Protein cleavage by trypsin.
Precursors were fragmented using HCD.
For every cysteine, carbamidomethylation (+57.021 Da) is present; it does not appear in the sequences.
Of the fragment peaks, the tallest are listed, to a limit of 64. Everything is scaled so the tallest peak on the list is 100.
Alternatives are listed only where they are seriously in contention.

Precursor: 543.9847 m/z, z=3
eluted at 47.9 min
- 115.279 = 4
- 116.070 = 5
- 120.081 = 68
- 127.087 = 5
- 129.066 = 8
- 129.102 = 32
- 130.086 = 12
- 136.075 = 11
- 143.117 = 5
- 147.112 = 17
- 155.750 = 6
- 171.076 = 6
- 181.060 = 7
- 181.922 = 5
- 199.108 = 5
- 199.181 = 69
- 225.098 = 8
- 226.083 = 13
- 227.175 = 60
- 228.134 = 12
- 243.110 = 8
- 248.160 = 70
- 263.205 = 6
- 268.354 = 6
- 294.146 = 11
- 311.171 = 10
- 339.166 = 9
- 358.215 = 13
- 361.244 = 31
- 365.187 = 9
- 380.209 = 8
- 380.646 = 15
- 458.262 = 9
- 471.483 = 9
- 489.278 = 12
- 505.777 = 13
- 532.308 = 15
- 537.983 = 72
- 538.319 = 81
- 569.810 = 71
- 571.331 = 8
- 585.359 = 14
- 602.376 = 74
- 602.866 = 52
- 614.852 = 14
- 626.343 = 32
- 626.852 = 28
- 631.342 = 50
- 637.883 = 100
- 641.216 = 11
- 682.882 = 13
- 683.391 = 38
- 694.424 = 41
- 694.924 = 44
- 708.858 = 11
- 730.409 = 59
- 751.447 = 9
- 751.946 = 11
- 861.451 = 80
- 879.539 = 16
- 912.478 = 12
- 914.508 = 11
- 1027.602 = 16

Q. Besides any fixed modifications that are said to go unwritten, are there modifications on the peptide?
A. Yes, it bears methylation on R6.

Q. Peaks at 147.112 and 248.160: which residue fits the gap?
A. Subtraction gives 101.048, which matches the residue mass of threonine (T) (101.048).

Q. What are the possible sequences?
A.
1. QNLAAR[Methyl]GGFVQILTK (confidence 99%)

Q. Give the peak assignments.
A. 147.112 (y1); 248.160 (y2); 361.244 (y3); 637.883 (y12^2); 694.424 (y13^2); 751.447 (y14^2); 243.110 (b2); 129.102 (y1-18); 130.086 (y1-17); 116.070 (y2-17^2); 585.359 (y5-17); 225.098 (b2-18); 226.083 (b2-17); 339.166 (b3-17); 505.777 (b10-18^2); 569.810 (b11-18^2); 683.391 (b13-17^2); 537.983 (precursor-18^3); 199.181 (int(IL-28)); 227.175 (int(IL)); 228.134 (int(NL)); 120.081 (F immonium); 538.319 (precursor-18^3+i); 694.924 (y13^2+i); 751.946 (y14^2+i)

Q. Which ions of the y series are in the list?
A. y1, y2, y3, y12, y13 and y14.

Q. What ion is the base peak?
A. The signal at m/z 637.883 is annotated y12^2: the last 12 residues (AARGGFVQILTK), charge 2+.